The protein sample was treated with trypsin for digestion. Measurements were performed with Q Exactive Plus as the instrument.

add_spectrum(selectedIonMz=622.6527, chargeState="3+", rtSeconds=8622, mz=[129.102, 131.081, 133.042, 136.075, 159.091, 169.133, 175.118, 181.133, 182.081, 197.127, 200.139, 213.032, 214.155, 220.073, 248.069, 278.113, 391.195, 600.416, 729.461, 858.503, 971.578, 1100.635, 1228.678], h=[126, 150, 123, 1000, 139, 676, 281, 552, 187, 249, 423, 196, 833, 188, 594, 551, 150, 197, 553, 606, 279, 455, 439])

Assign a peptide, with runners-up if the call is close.
1) SC[+57.0215]YNIQELEEALLKR	0.99

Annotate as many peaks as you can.
133.042 imm C(cam)
136.075 imm Y
175.118 y1
200.139 y3-NH3++
220.073 a2
248.069 b2
278.113 int(YN)
391.195 int(YNI)
600.416 y5
729.461 y6
858.503 y7
971.578 y8
1100.635 y9
1228.678 y10

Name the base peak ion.
The peak at m/z 136.075 is imm Y: the immonium ion of tyrosine.